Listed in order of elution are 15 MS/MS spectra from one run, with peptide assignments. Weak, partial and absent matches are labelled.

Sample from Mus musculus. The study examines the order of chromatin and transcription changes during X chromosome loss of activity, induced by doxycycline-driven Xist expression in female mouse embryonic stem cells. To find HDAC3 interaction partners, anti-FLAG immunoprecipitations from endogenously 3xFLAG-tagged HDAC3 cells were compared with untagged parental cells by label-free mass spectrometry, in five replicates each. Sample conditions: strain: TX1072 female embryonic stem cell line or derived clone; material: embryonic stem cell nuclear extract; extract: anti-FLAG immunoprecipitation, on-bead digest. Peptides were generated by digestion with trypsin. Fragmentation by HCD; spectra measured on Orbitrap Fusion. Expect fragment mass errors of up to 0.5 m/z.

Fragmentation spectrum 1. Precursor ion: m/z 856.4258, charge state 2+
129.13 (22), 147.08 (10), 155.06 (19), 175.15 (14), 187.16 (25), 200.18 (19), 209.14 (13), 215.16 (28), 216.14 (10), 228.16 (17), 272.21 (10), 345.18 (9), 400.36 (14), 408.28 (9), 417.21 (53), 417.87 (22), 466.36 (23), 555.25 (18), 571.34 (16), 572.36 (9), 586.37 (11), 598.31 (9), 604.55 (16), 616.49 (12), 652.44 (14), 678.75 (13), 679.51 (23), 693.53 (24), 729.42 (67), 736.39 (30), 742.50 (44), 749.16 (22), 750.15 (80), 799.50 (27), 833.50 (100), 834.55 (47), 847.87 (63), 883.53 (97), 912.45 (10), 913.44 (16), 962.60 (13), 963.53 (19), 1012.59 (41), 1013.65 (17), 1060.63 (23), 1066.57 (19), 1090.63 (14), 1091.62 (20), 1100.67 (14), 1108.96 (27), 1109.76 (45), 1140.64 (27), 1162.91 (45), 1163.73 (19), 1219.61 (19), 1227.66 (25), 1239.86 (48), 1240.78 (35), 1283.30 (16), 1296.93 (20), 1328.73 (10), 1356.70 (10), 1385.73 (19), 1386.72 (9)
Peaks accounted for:
847.87 prec-NH3^2
742.50 y12^2
215.16 y2-NH3
799.50 y7
1140.64 b9
749.16 b6
1219.61 b10-H2O
200.18 a2
228.16 b2
571.34 y5
175.15 y1
1090.63 y9
400.36 y7^2
962.60 y8
912.45 b7
345.18 y3
Call: VQQHQQYPMPELGR as its M+1 isotope, probability 0.85; else VQQHQQ(+0.98)YPMPELGR, probability 0.05; else VQQHQ(+0.98)QYPMPELGR, probability 0.05
A deamidated peptide is hard to tell from a heavier isotope of the unmodified one.
Formula: C74H115N23O22S; Monoisotopic mass: 1709.8308 Da; From protein: Granule associated Rac and RHOG effector 1 (Garre1, Q8C5X1); Protein positions: 26-39

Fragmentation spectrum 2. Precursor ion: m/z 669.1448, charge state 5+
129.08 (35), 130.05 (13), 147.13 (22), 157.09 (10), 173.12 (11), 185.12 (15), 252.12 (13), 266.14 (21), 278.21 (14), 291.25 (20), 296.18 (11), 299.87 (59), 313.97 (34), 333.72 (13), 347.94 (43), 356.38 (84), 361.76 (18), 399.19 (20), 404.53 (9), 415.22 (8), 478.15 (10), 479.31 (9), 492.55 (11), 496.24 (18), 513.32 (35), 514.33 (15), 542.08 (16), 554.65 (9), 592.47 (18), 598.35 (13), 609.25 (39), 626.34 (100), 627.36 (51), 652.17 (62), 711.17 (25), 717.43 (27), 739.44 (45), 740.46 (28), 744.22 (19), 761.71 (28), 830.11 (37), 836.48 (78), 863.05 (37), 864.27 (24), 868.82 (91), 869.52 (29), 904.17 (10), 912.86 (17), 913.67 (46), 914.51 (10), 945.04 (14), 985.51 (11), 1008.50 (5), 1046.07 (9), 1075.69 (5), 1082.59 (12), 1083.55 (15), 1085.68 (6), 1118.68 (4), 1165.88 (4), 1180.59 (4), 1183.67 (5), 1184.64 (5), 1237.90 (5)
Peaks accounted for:
626.34 b5
868.82 y23^3
836.48 b7
627.36 b5+i
739.44 b6
609.25 y16^3 or b5-NH3
513.32 b4
129.08 y1-H2O
313.97 b5^2
740.46 b6+i
717.43 y6
147.13 y1
399.19 b3
592.47 y10^2
496.24 b4-NH3
912.86 y16^2
542.08 y9^2
514.33 b4+i
278.21 y2
598.35 a5
1082.59 y9
985.51 y8
904.17 y16-H2O^2
1085.68 y10-H3PO4
1183.67 y10
Call: FNHNLLPSETVHKPELSSKTPTS(+79.97)PKTLMK, probability 0.85; else FNHNLLPSETVHKPELSSKTPT(+79.97)SPKTLMK, probability 0.05
The site of the modification is ambiguous.
Formula: C145H238N39O47PS; Monoisotopic mass: 3340.6891 Da; From protein: Tight junction protein 1 (Tjp1, P39447); Protein positions: 1545-1573

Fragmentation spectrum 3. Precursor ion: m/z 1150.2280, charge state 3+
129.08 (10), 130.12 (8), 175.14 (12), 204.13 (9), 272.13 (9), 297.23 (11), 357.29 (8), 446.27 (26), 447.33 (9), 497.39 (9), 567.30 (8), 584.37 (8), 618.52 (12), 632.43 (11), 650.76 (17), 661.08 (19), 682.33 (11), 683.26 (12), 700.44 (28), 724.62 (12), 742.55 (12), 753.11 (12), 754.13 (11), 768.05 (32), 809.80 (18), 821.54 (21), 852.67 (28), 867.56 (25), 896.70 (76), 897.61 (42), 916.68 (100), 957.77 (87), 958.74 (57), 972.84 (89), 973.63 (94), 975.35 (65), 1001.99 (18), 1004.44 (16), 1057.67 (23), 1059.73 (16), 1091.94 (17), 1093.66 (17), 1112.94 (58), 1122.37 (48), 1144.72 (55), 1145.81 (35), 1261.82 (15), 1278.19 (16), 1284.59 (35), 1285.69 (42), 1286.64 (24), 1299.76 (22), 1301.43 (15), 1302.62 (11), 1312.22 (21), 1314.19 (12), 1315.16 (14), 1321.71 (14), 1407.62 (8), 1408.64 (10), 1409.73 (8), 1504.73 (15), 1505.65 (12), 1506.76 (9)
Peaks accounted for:
972.84 b19^2
957.77 y18^2
975.35 b10
1112.94 b22^2
768.05 b15^2
446.27 y4
821.54 b8
661.08 y12^2
1504.73 y14
724.62 b14^2
1505.65 y14+i
742.55 b22^3 or y6-H2O
175.14 y3^2
753.11 y14^2
1314.19 y25^2
632.43 y5
1408.64 b28^2
129.08 y1-H2O
447.33 y4+i
357.29 b4
1407.62 y13
Call: ATLANGHRPGQQSESPAQLPSPACTSTQWPTTK as its M+1 isotope, probability 0.40; else ATLAN(+0.98)GHRPGQQSESPAQLPSPACTSTQWPTTK, probability 0.30; else ATLANGHRPGQ(+0.98)QSESPAQLPSPACTSTQWPTTK, probability 0.05; else ATLANGHRPGQQ(+0.98)SESPAQLPSPACTSTQWPTTK, probability 0.05
A deamidated peptide is hard to tell from a heavier isotope of the unmodified one.
From protein: TRIO and F-actin-binding protein (Triobp, Q99KW3); Protein positions: 1304-1336

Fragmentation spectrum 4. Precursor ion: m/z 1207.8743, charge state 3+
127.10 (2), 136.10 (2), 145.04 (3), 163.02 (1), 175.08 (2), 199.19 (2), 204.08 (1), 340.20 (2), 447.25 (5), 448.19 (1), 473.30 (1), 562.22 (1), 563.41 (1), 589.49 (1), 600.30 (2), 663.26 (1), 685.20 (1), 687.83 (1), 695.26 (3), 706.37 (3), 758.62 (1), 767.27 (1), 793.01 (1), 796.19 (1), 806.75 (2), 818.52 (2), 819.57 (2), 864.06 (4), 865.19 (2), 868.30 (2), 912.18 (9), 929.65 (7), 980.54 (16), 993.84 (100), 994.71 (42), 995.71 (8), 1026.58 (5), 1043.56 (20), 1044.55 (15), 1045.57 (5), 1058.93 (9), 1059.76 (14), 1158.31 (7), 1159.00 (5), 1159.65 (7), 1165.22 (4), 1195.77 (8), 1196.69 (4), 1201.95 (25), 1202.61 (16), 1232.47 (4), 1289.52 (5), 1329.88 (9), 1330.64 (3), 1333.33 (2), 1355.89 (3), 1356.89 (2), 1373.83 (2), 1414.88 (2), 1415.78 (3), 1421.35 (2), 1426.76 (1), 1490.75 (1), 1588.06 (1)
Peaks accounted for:
993.84 y19^2
1201.95 prec-H2O^3
912.18 y18^2
1058.93 b29^3
1329.88 b23^2
1026.58 b9
1159.00 b32^3
447.25 y4
1232.47 y13
1355.89 y25^2
706.37 y7
600.30 b5
1373.83 b12
818.52 b14^2
806.75 y16^2
448.19 y4+i
Call: RMPSQPLTDSMEDFYPNKNHGPDSGIGSDNGEK as its M+1 isotope, probability 0.60; else RMPSQPLTDSMEDFYPNKN(+0.98)HGPDSGIGSDNGEK, probability 0.20; else RMPSQPLTDSMEDFYPN(+0.98)KNHGPDSGIGSDNGEK, probability 0.10
From protein: Leucine-rich repeat and calponin homology domain-containing protein 2 (Lrch2, Q3UMG5); Protein positions: 332-364

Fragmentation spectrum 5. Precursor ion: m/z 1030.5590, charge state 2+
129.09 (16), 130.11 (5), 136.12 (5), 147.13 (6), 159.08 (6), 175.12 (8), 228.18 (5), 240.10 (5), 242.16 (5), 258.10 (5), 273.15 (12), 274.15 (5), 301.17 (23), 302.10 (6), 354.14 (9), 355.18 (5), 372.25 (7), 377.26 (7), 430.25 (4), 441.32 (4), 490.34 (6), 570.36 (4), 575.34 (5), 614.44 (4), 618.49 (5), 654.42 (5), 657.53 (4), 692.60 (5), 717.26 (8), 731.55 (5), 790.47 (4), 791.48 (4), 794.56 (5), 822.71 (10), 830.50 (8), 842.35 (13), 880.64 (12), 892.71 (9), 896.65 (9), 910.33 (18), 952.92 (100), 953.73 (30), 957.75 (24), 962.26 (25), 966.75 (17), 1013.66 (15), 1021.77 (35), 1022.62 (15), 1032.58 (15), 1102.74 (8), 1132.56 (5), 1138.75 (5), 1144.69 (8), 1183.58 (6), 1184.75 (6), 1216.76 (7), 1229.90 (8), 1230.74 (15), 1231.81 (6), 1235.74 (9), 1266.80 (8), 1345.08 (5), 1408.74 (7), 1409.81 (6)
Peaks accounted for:
952.92 y16-H2O^2
301.17 b2
129.09 y1-H2O
273.15 a2
354.14 b3-H2O
892.71 b15^2
830.50 b7
717.26 b6
1229.90 y10
372.25 b3
377.26 y3
490.34 y4
147.13 y1
618.49 y5
258.10 y2-H2O
731.55 y6
136.12 imm Y
441.32 b4-H2O
570.36 b5-H2O
Call: HYASEEIKEKLLQLTEK as its M+1 isotope, probability 0.98
Formula: C92H151N23O30; Monoisotopic mass: 2058.0997 Da; From protein: Spectrin beta chain, non-erythrocytic 1 (Sptbn1, Q62261); Protein positions: 1982-1998

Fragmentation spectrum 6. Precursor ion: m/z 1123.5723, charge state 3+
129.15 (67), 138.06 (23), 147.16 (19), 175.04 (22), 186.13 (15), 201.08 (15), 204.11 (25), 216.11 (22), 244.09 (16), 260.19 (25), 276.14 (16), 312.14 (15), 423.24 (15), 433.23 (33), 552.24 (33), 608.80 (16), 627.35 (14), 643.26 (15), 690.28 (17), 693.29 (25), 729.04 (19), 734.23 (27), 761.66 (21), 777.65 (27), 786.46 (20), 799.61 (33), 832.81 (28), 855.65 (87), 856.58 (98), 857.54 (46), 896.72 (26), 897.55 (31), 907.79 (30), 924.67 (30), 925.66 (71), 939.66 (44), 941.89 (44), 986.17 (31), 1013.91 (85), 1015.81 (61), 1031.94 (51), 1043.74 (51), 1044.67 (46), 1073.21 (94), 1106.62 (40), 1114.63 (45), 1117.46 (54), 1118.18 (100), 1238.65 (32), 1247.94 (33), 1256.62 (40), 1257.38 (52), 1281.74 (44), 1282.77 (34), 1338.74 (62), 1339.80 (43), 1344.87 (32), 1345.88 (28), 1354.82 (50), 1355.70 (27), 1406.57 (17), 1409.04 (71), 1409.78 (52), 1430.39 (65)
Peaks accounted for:
856.58 y7
855.65 y17^2
1409.04 y27^2
129.15 y1-H2O
1338.74 y13
1015.81 b18^2
1117.46 prec-H2O^3
1031.94 y29^3
1043.74 b8 or b19^2
857.54 y7+i
1281.74 y12
939.66 y27^3
941.89 y19^2
1339.80 y13+i
1256.62 b24^2
1282.77 y12+i
552.24 b4
734.23 y14^2
777.65 y15^2
260.19 y2
786.46 b6
729.04 b20^3
147.16 y1
276.14 b2
423.24 b3
Call: FKFEPHQESGWLGDGVSKGPAASVPLQEELK as its M+1 isotope, probability 0.80; else FKFEPHQESGWLGDGVSKGPAASVPLQ(+0.98)EELK, probability 0.05
A deamidated peptide is hard to tell from a heavier isotope of the unmodified one.
From protein: Microtubule cross-linking factor 1 (Mtcl1, Q3UHU5); Protein positions: 661-691

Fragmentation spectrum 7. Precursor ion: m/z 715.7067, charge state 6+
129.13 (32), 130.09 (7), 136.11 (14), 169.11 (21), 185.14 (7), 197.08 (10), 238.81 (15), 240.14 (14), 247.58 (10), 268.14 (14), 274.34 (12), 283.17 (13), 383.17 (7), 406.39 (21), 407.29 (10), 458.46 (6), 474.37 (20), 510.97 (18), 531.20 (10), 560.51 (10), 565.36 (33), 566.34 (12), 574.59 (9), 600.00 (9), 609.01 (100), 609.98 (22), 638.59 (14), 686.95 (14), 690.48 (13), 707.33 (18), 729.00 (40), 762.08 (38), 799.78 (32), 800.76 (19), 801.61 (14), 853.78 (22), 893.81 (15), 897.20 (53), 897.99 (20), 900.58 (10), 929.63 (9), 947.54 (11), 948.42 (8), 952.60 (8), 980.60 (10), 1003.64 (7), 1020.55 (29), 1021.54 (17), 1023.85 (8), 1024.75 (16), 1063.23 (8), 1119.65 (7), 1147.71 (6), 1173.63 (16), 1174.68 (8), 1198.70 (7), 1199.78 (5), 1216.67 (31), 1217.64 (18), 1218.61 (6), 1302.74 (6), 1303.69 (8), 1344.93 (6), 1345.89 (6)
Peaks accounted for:
609.01 y11^2
897.20 b24^3
729.00 b20^3
762.08 b21^3
565.36 b5
799.78 b22^3
129.13 a1 or y1-H2O
1216.67 y11
1020.55 y9
474.37 b9^2
510.97 y9^2
1217.64 y11+i
1021.54 y9+i
638.59 b12^2
136.11 imm Y
686.95 b13^2
690.48 y6
283.17 b5^2
566.34 b5+i
947.54 b9
247.58 b4^2
560.51 y10^2
531.20 b10^2
574.59 b11^2
948.42 b9+i
1119.65 y10
1147.71 b11
Call: RLHSAPGLDLSKPLTAEMEHVLYEPSTVPVSQDSSNVRK as its M+1 isotope, probability 0.99
Formula: C186H303N53O61S; Monoisotopic mass: 4287.1958 Da; From protein: Ubiquitin carboxyl-terminal hydrolase 54 (Usp54, Q8BL06); Protein positions: 1309-1347

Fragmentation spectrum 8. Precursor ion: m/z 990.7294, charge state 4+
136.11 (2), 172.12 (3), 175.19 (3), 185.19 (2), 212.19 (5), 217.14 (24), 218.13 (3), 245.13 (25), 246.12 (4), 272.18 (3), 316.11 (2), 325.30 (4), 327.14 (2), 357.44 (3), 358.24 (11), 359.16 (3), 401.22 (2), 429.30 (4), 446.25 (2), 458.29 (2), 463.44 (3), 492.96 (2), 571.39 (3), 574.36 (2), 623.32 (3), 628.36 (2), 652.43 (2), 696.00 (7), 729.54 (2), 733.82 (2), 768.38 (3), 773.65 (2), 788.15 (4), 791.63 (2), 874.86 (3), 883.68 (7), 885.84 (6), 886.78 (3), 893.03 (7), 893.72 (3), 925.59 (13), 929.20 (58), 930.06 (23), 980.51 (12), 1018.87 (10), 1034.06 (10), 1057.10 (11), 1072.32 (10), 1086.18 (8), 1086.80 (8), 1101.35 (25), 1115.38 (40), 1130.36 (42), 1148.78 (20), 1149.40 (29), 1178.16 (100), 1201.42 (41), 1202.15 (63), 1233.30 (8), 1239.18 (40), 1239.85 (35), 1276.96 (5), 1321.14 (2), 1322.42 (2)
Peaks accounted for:
1201.42 y34^3
1239.18 y35^3
245.13 b2
217.14 a2
1148.78 y32^3
925.59 y8
980.51 y27^3
358.24 b3
1018.87 y28^3 or y19-H2O^2
1086.18 y30^3
893.03 y25^3
1276.96 y36^3
429.30 b4
788.15 y22^3
357.44 y6^2
359.16 b3+i
463.44 y8^2
175.19 y1
458.29 y4
136.11 imm Y
Call: MLLASTSSDDFDRASYSGTSPSHSFISGEPDRVLVAR as its M+1 isotope, probability 0.98
Formula: C169H264N48O60S; Monoisotopic mass: 3957.8803 Da; From protein: Pleckstrin homology-like domain family B member 2 (Phldb2, Q8K1N2); Protein positions: 340-376

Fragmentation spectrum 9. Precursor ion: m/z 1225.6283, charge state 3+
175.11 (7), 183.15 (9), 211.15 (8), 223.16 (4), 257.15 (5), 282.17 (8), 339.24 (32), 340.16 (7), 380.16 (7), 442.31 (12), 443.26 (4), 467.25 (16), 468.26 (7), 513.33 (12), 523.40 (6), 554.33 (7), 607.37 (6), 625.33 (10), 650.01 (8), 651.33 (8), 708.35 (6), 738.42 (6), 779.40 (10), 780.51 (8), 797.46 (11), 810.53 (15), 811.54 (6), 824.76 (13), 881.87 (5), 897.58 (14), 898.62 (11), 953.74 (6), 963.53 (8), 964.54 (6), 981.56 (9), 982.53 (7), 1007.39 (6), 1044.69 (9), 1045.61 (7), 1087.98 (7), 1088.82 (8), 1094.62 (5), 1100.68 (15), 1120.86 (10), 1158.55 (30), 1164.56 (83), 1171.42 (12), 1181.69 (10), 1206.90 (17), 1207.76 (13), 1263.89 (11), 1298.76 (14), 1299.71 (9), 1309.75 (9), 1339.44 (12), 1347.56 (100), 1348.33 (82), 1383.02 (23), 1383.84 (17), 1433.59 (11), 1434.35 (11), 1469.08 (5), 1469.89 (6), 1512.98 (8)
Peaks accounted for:
1347.56 y27^2
1164.56 y35^3
1158.55 y35-H2O^3
1383.02 y28^2
1206.90 y24^2
810.53 y8
897.58 y9
1171.42 y23^2
513.33 y5
442.31 y4
1263.89 y25^2
1433.59 b29^2 or y29^2
1181.69 y11
1120.86 y22^2
1309.75 y12
1044.69 y10
981.56 b10
651.33 b6
963.53 b10-H2O
282.17 b3
1512.98 y31^2
175.11 y1
1045.61 y10+i
982.53 b10+i
811.54 y8+i
738.42 b7
523.40 b5
443.26 y4+i
Call: LAPLQQSATAPALATGCSSGSNPQ(+0.98)IQHFSPTVAPAVR, probability 0.55; else LAPLQQSATAPALATGCSSGSN(+0.98)PQIQHFSPTVAPAVR, probability 0.30; else LAPLQQSATAPALATGCSSGSNPQIQ(+0.98)HFSPTVAPAVR, probability 0.05
The site of the modification is ambiguous.

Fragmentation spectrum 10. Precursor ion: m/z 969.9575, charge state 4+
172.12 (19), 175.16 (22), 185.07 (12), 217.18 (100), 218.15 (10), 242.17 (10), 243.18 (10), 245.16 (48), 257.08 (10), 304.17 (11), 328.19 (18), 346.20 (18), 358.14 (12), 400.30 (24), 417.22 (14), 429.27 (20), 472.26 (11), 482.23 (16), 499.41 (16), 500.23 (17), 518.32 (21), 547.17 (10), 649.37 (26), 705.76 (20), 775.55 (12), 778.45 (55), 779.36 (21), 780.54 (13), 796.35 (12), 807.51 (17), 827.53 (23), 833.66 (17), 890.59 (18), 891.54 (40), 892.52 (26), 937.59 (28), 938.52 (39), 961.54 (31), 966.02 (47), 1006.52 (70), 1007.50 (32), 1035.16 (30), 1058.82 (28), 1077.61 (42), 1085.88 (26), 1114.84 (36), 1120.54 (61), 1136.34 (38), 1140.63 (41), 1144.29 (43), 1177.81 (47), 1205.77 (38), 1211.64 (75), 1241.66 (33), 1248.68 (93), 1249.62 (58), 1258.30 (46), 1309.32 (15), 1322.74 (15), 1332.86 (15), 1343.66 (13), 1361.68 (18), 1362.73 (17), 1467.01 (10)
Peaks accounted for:
217.18 a2
1248.68 y11
1211.64 y36^3
1006.52 y8
1120.54 y33^3 or b34^3
1249.62 y11+i
778.45 y6
245.16 b2
1144.29 y34^3
1077.61 y9
891.54 y7
1007.50 y8+i
649.37 y5
892.52 y7+i
400.30 y3-NH3
827.53 b9-H2O
175.16 y1
518.32 y4 or b5
779.36 y6+i
429.27 b4-H2O
346.20 b3
1361.68 y12
328.19 b3-H2O
1362.73 y12+i
1309.32 y24^2
417.22 y3
1343.66 b28^2 or y12-H2O
304.17 y2
Call: MLTTAGQAAVGSGDAHGDR(+0.98)SVFADAQLGNADIEMTLER, probability 0.45; else MLTTAGQAAVGSGDAHGDRSVFADAQLGN(+0.98)ADIEMTLER, probability 0.15; else MLTTAGQAAVGSGDAHGDRSVFADAQ(+0.98)LGNADIEMTLER, probability 0.15; else MLTTAGQ(+0.98)AAVGSGDAHGDRSVFADAQLGNADIEMTLER, probability 0.05
The site of the modification is ambiguous.

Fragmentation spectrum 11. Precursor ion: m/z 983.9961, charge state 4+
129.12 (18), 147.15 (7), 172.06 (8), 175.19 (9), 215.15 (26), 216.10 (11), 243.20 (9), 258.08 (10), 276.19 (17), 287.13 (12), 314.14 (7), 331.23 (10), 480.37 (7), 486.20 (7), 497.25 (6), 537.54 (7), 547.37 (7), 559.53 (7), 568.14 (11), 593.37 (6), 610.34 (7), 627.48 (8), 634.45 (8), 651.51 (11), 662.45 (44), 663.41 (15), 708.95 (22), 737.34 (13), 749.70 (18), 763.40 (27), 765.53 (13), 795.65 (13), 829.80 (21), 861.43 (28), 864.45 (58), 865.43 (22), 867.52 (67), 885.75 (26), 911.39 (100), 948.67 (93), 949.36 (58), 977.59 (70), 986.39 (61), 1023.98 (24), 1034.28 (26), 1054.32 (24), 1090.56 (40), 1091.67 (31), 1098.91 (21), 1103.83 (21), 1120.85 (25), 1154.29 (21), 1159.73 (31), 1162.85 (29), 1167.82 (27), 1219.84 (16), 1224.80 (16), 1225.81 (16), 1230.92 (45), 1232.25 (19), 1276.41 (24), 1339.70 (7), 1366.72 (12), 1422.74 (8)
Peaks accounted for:
864.45 b16^2
1230.92 y35^3
861.43 y8-H2O or y16^2
1167.82 y22^2
215.15 a2
1120.85 y32^3
129.12 y1-H2O
765.53 y7
1366.72 y13
243.20 b2
634.45 y6
147.15 y1
1339.70 b13-H2O
547.37 y5
Call: EISQDSLAARDGNIQEGDVVLKINGTVTENMSLTDAK as its M+1 isotope, probability 0.80; else EISQDSLAARDGNIQEGDVVLKIN(+0.98)GTVTENMSLTDAK, probability 0.10
A deamidated peptide is hard to tell from a heavier isotope of the unmodified one.
From protein: Tight junction protein 1 (Tjp1, P39447); Protein positions: 210-246

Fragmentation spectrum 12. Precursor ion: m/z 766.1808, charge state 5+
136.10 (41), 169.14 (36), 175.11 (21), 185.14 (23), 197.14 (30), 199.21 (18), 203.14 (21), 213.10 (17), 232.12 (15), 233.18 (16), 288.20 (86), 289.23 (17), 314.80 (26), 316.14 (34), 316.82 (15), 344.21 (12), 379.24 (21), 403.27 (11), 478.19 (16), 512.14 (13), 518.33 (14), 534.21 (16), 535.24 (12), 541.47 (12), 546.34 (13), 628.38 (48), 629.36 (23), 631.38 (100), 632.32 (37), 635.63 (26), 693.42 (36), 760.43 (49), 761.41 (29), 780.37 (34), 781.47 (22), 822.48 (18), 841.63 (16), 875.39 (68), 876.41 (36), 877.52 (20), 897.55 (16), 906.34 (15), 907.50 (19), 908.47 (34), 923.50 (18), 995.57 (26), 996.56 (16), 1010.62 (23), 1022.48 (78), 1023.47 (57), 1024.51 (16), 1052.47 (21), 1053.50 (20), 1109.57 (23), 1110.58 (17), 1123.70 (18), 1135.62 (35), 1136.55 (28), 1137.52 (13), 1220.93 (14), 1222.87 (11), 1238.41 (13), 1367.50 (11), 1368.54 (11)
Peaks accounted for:
631.38 y5
288.20 y2
1022.48 y8
875.39 y7
1023.47 y8+i
760.43 y6
632.32 y5+i
693.42 b13^2
876.41 y7+i
1135.62 y9
316.14 y5^2
761.41 y6+i
1136.55 y9+i
1109.57 b11-H2O
175.11 y1
1052.47 b10-H2O
203.14 a2
923.50 b9-H2O
1110.58 b11-H2O+i
213.10 b2-H2O
534.21 y4
897.55 b25^3
1220.93 y21^2
403.27 y3
1368.54 b13-NH3
1367.50 b13-H2O
Call: ETASQHEGTEGEEPVVCLDKKPVIIIFDEPMDIR as its M+2 isotope, probability 0.90
Formula: C166H266N42O57S2; Monoisotopic mass: 3823.8648 Da

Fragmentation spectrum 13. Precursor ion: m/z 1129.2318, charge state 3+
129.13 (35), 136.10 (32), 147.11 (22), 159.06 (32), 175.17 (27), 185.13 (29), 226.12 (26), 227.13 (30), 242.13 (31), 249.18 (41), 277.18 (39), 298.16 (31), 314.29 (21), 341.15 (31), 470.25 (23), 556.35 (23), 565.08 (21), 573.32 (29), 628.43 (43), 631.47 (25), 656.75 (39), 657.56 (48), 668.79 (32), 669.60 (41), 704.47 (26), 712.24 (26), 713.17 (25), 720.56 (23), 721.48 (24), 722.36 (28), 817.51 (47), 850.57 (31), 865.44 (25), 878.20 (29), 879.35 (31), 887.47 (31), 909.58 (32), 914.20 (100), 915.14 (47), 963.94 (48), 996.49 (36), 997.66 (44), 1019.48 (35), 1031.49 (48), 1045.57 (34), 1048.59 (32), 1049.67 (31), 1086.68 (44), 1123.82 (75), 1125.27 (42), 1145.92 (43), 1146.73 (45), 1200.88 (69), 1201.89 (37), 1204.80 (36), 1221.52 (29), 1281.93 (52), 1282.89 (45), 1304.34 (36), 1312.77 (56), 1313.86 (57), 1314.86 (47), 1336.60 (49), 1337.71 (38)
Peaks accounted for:
1313.86 y12+i
1312.77 y12
963.94 y18^2 or b18-H2O^2
1031.49 y9
249.18 a2
277.18 b2
996.49 b9
136.10 imm Y
878.20 y16^2
175.17 y1
631.47 y5
556.35 b10^2
Call: YLMGNNSSEDSFLTANTVQPLAETGLQLSKR as its M+1 isotope, probability 0.85
Formula: C145H234N40O51S; Monoisotopic mass: 3383.6667 Da; From protein: Acyl-CoA dehydrogenase family member 11 (Acad11, Q80XL6); Protein positions: 326-356

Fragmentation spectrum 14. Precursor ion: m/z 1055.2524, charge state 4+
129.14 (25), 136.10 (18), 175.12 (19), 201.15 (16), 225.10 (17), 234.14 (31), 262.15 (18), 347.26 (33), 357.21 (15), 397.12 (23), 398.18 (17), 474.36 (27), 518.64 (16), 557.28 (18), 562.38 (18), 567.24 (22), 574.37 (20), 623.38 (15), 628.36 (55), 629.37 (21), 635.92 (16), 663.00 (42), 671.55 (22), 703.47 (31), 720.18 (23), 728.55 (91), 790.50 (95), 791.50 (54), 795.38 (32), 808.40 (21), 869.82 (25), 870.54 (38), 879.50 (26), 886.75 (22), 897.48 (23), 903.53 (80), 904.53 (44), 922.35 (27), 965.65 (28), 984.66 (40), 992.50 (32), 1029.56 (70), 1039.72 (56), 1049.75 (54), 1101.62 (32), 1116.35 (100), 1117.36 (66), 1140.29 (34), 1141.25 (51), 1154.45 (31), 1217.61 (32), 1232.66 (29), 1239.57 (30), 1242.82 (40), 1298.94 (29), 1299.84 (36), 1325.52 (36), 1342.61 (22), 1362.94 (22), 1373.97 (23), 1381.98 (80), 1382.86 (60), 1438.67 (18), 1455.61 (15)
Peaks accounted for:
790.50 y7
728.55 b15^2
903.53 y8
1381.98 y24^2
791.50 y7+i
904.53 y8+i
984.66 b20^2
1242.82 b24^2
347.26 y3
795.38 b8
234.14 y2
703.47 y6
1232.66 y11
1298.94 b25^2
129.14 y1-H2O
397.12 b4
1342.61 b14
574.37 y5
1438.67 b15-NH3 or y25^2
557.28 y5-NH3
225.10 b2
623.38 b6
1455.61 b15
Call: SHGDPETATSASSNLPDSNVMKEQIQMESELISENILSK as its M+1 isotope, probability 0.90
Formula: C174H286N48O69S2; Monoisotopic mass: 4215.9788 Da; From protein: Nhs protein (Nhs, B7ZWM3); Protein positions: 1224-1262

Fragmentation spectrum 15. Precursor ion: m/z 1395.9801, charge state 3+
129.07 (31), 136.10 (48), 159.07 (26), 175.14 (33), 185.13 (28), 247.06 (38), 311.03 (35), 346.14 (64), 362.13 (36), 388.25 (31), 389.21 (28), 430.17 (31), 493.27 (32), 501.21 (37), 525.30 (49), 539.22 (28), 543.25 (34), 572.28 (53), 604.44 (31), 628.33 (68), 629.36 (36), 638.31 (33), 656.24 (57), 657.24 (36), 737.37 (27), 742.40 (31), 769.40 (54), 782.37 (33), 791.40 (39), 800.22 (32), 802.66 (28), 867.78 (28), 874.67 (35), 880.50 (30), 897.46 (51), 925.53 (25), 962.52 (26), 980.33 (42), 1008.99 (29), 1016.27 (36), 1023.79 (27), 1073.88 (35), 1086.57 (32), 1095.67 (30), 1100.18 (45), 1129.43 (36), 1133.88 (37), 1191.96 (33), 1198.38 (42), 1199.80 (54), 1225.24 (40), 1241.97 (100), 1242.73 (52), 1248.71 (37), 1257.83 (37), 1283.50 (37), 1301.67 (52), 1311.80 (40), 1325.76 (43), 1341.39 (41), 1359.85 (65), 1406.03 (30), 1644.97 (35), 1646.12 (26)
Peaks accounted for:
1241.97 y21^2
346.14 b3
656.24 b5
769.40 b6
897.46 b7
136.10 imm Y
1100.18 y18^2
1198.38 y20^2
247.06 b2
1644.97 y29^2
175.14 y1
493.27 b4
880.50 b7-NH3
737.37 y12^2
159.07 imm W
925.53 y16^2
Call: MDVFYLQPECSSSTDSPVWYTSTSLDRNTLENMLVR as its M+1 isotope, probability 0.90
Formula: C181H278N46O62S3; Monoisotopic mass: 4183.9177 Da; From protein: Zinc finger MYM-type protein 2 (Zmym2, Q9CU65); Protein positions: 1321-1356